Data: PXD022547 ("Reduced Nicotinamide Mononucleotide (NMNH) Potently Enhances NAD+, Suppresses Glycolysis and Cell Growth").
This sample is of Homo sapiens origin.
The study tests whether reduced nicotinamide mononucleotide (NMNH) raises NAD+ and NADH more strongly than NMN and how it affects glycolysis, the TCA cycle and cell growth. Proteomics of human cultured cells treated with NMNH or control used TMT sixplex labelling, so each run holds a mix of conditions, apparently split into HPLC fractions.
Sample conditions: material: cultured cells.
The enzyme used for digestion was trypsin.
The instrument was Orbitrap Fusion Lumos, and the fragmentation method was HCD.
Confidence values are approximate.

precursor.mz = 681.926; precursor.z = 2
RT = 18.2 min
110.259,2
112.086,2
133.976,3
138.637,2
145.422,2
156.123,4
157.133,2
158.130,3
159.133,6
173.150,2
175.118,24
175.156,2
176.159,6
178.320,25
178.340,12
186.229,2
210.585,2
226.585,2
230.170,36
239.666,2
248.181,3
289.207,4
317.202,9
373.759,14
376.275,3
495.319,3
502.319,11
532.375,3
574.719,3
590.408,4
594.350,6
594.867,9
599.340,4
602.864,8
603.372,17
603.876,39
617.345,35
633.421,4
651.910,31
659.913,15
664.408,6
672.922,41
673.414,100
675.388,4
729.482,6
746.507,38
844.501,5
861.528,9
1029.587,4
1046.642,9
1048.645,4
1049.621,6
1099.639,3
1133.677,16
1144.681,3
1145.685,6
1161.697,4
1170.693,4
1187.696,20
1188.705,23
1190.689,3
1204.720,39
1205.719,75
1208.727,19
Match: SGK[+229.1629]DLTK[+229.1629]R
P(correct): 98%
Modified residues: a TMT 6/10/11-plex tag on K3 and a TMT 6/10/11-plex tag on K7
Share of listed intensity explained: 42%
Bond coverage: 5 of 7
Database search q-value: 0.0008
Source protein: Protein SET (SET, Q01105)
Location: 175-182
Organism: Homo sapiens
Precursor neutral mass: 1361.837 Da
Order not fixed by the main ion series: S1-K3
Fragment matches: y1 +R = 175.118, y2 +K[+229.1629] = 532.375, y3 +T = 633.421, y4 +L = 746.507, y4++ = 373.759, y5 +D = 861.528, b3 +SGK[+229.1629] = 502.319, b4 +D = 617.345, b7++ +LTK[+229.1629] = 594.867, y4-NH3 = 729.482, y5-NH3 = 844.501, b4-H2O = 599.340, prec-H2O++ = 672.922, prec-NH3++ = 673.414, imm R-NH3 = 112.086, intact tag = 230.170